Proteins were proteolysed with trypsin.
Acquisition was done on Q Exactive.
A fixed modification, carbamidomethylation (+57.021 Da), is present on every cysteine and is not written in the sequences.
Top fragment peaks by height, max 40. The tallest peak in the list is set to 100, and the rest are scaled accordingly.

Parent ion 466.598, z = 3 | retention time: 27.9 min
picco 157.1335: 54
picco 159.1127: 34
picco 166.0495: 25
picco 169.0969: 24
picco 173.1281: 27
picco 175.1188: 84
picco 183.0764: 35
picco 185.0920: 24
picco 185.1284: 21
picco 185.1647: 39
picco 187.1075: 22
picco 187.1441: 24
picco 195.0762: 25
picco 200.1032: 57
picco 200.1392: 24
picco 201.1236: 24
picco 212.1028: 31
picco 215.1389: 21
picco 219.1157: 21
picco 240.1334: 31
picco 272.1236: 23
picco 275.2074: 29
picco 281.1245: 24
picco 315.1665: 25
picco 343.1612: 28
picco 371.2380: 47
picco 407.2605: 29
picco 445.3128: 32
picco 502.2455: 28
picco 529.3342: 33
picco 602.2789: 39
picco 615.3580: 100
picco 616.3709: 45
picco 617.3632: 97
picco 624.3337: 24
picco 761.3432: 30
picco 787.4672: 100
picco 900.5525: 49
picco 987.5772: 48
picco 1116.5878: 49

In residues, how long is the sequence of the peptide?
14 amino acid residues.

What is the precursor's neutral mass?
Mass (neutral) 1396.772 Da, computed as (m/z − 1.00728) × 3.

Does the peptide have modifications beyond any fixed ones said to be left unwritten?
None to report.

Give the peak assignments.
| m/z | ion |
|---|---|
| 275.21 | y2 |
| 445.31 | y4 |
| 617.36 | y6 |
| 787.47 | y8 |
| 900.55 | y9 |
| 987.58 | y10 |
| 200.10 | b2 |
| 183.08 | b2-NH3 |
| 272.12 | int GDV |
| 343.16 | int GIGD |

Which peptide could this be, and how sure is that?
AQNPSLGIGDVAKK, 99%